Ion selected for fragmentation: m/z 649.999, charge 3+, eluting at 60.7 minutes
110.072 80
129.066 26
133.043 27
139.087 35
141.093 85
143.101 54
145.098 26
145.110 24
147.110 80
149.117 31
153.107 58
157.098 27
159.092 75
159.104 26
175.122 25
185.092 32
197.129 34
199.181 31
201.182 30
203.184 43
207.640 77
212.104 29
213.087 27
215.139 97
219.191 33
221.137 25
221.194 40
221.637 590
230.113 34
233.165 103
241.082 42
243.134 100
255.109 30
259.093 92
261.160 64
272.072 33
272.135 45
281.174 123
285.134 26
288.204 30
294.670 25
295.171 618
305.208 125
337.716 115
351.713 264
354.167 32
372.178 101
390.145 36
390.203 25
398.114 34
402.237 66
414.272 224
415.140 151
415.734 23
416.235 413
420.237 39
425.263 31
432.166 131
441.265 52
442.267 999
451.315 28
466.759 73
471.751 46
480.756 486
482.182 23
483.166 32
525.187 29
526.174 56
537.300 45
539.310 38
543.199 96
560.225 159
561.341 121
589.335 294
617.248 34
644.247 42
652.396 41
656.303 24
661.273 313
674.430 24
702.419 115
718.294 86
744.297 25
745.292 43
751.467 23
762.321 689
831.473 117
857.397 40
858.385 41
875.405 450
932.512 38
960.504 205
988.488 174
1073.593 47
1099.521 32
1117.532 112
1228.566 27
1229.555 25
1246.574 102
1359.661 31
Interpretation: (itraq8)-HFLEELLTTQC(cam)D(-h2o)R
Confidence in the match: fairly high, 90%
Other candidates: none
Elemental formula: C78[13C]7H134N23[15N]O26S
Explained intensity: 80%
Neutral mass: 1946.975 Da
Residues whose order the peaks leave open: none
Matched peaks: imm H (110.072), imm C(cam) (133.043), y1 (175.122), int(LT-H2O) (197.129), int(TQ-H2O) (212.104), int(LT) (215.139), b1++ (221.637), int(TQ) (230.113), int(FL-CO) (233.165), int(EE-H2O) (241.082), int(LE) (243.134), y2-NH3 (255.109), int(EE) (259.093), int(FL) (261.160), y2 (272.135), b2++ (295.171), b3++ (351.713), int(LEE-H2O) (354.167), int(LEE) (372.178), int(TQC(cam)) (390.145), int(FLE) (390.203), a1 (414.272), y3-NH3 (415.140), b4++ (416.235), y3 (432.166), b1 (442.267), b5-H2O++ (471.751), b5++ (480.756), b6++ (537.300), y4-NH3 (543.199), y4 (560.225), a2 (561.341), b2 (589.335), y5-NH3 (644.247), y5 (661.273), a3 (674.430), b3 (702.419), y6-H2O (744.297), y6-NH3 (745.292), y6 (762.321), b4 (831.473), y7-H2O (857.397), y7-NH3 (858.385), y7 (875.405), a5 (932.512), b5 (960.504), y8 (988.488), b6 (1073.593), y9-H2O (1099.521), y9 (1117.532), y10-H2O (1228.566), y10-NH3 (1229.555), y10 (1246.574), y11 (1359.661)

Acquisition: Sample organism: Sus scrofa domesticus. The digestion used trypsin. The mass spectrometer used was Orbitrap Fusion, with HCD as the fragmentation method.